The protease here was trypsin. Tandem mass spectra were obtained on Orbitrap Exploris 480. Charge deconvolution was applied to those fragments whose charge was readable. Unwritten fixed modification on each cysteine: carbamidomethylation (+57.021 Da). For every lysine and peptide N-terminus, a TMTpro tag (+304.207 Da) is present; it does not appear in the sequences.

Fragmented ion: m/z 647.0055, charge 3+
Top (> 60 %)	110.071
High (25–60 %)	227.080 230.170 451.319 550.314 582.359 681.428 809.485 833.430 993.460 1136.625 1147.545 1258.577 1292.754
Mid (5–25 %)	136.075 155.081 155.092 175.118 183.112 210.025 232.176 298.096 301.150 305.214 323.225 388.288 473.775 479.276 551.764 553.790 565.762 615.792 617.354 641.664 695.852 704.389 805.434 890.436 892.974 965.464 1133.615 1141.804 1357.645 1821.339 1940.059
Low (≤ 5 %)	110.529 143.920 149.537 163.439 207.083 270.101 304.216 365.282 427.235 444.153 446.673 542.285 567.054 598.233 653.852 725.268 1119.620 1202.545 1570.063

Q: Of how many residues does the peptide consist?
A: Residue count: 12.

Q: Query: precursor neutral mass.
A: The m/z less the proton mass (1.00728), all multiplied by 3, is 1937.995 Da.

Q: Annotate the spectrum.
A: 451.319 (y1 +K) | 582.359 (y2 +M) | 681.428 (y3 +V) | 809.485 (y4 +Q) | 473.775 (y5 2+ +H) | 553.790 (y6 2+ +C) | 479.276 (b2 +SS) | 550.314 (b3 +A) | 704.389 (b5 +PG) | 833.430 (b6 +E) | 993.460 (b7 +C) | 565.762 (b8 2+ +H) | 1258.577 (b9 +Q) | 1357.645 (b10 +V) | 805.434 (a6) | 965.464 (a7) | 155.081 (PG internal) | 270.101 (CH-CO internal) | 298.096 (CH internal) | 444.153 (PGEC internal) | 110.071 (immonium H) | 305.214 (whole tag)

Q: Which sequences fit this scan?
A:
  SSAPGECHQVMK: 0.99

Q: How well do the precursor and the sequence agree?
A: -0.1 ppm, based on a calculated m/z of 647.0056.

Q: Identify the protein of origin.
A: Microtubule-actin cross-linking factor 1 (Macf1, D3ZHV2), residues 980 to 991.